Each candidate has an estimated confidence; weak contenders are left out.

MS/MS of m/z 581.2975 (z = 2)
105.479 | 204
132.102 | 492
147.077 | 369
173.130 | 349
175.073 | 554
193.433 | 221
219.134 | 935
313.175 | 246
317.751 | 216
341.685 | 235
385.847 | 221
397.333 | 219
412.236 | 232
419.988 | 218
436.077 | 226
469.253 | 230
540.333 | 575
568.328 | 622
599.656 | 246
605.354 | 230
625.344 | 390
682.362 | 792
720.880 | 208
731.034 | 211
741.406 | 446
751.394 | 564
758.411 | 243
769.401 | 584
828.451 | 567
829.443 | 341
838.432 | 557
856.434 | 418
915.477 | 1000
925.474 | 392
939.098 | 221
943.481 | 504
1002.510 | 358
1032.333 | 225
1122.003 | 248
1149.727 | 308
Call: RPSAGVGGSSSSL
Certainty: high
Runners-up: -
Modified residues: none | Monoisotopic mass: 1160.5786 Da | Matched intensity: 50% | Cleavages seen: 9 of 12 | From protein: E3 ubiquitin-protein ligase COP1 (COP1, Q8NHY2) | Precursor neutral mass: 1160.580 Da
Fragment matches:
* 132.102 = y1
* 147.077 = int. SS-28
* 175.073 = int. SS
* 219.134 = y2
* 313.175 = b7^2
* 341.685 = b8^2
* 412.236 = b4
* 469.253 = b5
* 568.328 = b6
* 625.344 = b7
* 682.362 = b8
* 741.406 = a9
* 751.394 = b9-18
* 769.401 = b9
* 838.432 = b10-18
* 856.434 = b10

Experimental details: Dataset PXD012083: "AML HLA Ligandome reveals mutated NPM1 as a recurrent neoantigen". Biological source: Homo sapiens. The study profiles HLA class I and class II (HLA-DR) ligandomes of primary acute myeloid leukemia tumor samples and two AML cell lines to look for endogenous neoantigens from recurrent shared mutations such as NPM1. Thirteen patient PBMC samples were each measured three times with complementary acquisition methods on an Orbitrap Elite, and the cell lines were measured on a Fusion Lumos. Recorded for this sample: material: peripheral blood mononuclear cells; clinical group: acute myeloid leukemia; extract: HLA-bound peptides (immunoprecipitation). The workflow contained no protease digestion step. Fragmentation method: HCD.